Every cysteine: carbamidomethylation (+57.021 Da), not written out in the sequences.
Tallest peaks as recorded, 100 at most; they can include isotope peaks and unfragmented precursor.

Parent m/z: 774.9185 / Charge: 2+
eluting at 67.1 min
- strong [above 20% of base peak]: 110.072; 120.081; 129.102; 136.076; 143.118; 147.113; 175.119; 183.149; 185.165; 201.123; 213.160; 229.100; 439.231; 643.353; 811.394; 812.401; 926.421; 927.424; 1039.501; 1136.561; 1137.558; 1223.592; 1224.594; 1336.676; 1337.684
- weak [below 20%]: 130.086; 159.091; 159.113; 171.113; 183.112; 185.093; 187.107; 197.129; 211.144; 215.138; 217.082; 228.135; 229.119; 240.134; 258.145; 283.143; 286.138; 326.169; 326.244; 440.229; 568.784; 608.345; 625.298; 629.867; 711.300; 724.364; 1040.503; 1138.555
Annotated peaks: y10 = 1136.561 | a2 = 185.165 | b2 = 213.160 | y10 13C = 1137.558 | immonium Y = 136.076 | y7 = 811.394 | y8 = 926.421 | internal-LS = 201.123 | internal-PI-CO = 183.149 | y1 = 175.119 | y11 = 1223.592 | y12 = 1336.676 | y3 = 439.231 | y11 13C = 1224.594 | y12 13C = 1337.684 | y8 13C = 927.424 | internal-VA-CO = 143.118 | y9 = 1039.501 | y7 13C = 812.401 | y5 = 625.298 | y6 = 724.364 | internal-PI = 211.144 | y10 13C2 = 1138.555 | internal-LS-H2O = 183.112 | internal-PID = 326.169 | internal-DT = 217.082 | internal-VAD = 286.138 | internal-SV-CO = 159.113 | internal-VA = 171.113 | b3 = 326.244 | internal-SVA = 258.145 | y9 13C = 1040.503 | y10++ = 568.784 | internal-SV = 187.107 | internal-SVA-H2O = 240.134 | internal-ID = 229.119 | internal-SP = 185.093
Assignment: VILSPIDSVADTYR 0.99
Modified residues: none
Chemical formula: C69H113N17O23
Theoretical neutral mass: 1547.8195 Da
Precursor mass error: +1.9 ppm
Share of listed intensity explained: 78%
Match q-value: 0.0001
Measured neutral mass: 1547.822 Da
Residues the ladder does not order: V1-I2, A10-D11, T12-Y13

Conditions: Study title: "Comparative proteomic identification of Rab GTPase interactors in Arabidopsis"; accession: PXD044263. This sample is of Arabidopsis thaliana origin. Sample details: strain: Col-0; material: roots; treatment: naphthyl acetic acid; dose: 5 µM; time: 3 days after treatment (17 days growth); medium: 0.3x Murashige and Skoog, 1% sucrose, liquid; extract: anti-GFP co-immunoprecipitation of crosslinked microsomes. Enzyme: trypsin. Instrument used: Q Exactive.